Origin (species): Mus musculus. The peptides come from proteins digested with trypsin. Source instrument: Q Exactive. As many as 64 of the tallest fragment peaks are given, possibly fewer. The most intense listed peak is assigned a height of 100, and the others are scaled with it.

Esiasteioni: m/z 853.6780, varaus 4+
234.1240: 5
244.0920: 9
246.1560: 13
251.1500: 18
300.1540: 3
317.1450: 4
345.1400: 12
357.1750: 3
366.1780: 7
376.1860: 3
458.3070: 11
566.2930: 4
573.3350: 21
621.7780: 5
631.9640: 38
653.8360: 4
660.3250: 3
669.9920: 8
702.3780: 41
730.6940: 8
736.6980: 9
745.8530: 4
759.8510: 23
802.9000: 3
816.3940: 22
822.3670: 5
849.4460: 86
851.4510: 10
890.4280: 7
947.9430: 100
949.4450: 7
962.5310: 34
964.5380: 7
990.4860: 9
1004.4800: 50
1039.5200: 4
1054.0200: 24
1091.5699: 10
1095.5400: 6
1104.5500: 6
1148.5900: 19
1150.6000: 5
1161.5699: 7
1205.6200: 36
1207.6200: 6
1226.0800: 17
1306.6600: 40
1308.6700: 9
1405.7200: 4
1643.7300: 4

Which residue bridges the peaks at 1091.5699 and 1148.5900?
The difference is 57.0201, which corresponds to glycine (G), residue mass 57.0215.

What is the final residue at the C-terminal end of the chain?
Arginine, symbol R.

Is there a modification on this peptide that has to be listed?
Modifications to report: none.

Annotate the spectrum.
m/z 246.16: y2
m/z 458.31: y4
m/z 573.34: y5
m/z 702.38: y6
m/z 849.45: y7
m/z 962.53: y8
m/z 1091.57: y9
m/z 1148.59: y10
m/z 1205.62: y11
m/z 1306.66: y12
m/z 653.84: y12++
m/z 1405.72: y13
m/z 251.15: b2
m/z 366.18: b3
m/z 566.29: b5
m/z 621.78: b11++
m/z 759.85: b13++
m/z 816.39: b14++
m/z 631.96: b16+++
m/z 244.09: internal-GGE
m/z 300.15: internal-GEL
m/z 345.14: internal-TGGE
m/z 357.18: internal-GGEL
m/z 376.19: internal-IFD

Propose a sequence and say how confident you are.
LHDSISEEGHHYLIFDLVTGGELFEDIVAR
Certainty: very strong

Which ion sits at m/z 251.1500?
Peak at m/z 251.1500, assigned b2: the first 2 residues (LH), charge 1+.

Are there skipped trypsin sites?
Missed cleavages: none.

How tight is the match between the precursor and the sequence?
Taking 853.6768 as the calculated m/z, the error equals +1.3 ppm.